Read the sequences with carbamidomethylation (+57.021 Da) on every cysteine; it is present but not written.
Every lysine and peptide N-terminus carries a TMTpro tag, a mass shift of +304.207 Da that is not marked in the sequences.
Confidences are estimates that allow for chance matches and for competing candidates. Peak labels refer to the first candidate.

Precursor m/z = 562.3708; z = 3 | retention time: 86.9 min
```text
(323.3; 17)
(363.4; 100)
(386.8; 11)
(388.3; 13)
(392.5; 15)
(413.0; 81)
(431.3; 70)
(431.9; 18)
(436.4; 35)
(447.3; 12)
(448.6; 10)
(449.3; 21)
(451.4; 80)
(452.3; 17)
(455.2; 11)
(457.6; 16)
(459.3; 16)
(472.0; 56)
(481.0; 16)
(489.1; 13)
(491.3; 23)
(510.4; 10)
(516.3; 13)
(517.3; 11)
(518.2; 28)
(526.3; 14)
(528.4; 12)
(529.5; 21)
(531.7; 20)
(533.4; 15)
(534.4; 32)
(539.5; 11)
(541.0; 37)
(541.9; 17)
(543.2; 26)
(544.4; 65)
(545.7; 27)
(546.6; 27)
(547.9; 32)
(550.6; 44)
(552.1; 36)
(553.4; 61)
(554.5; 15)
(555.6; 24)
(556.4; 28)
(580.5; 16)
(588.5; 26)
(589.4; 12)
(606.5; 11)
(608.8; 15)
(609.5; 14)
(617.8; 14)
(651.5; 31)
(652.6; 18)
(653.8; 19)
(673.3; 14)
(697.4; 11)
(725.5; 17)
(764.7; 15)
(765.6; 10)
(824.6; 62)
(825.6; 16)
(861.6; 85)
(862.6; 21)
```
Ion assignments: 451.4 is y1, 651.5 is y3, 764.7 is y4, 861.6 is y5, 431.3 is y5^2, 481.0 is y6^2, 588.5 is b3, 725.5 is b4, 363.4 is b4^2, 824.6 is b5, 413.0 is b5^2, 447.3 is a2, 452.3 is y1 isotope, 589.4 is b3 isotope, 825.6 is b5 isotope, 862.6 is y5 isotope
Potential peptides:
#1 VALHVPISLK: 95%
Modified residues: only the fixed ones; Molecular formula: C67[13C]14H139N15[15N]4O18; Explained intensity: 39%; Cleavages seen: 6 of 9; Organism: Rattus norvegicus; Neutral mass: 1684.091 Da; Stretches of unproven order: V1-L3, S8-L9

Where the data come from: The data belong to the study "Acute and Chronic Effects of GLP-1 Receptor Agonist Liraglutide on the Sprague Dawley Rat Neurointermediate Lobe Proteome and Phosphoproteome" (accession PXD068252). Sample source (organism): Rattus norvegicus. Recorded for this sample: material: neurointermediate lobe of pituitary; strain: Sprague Dawley; fraction: 10. The peptides come from proteins digested with trypsin. MS2 spectra: CID, acquired on Orbitrap Fusion Lumos. Fragment tolerance: 0.5 m/z.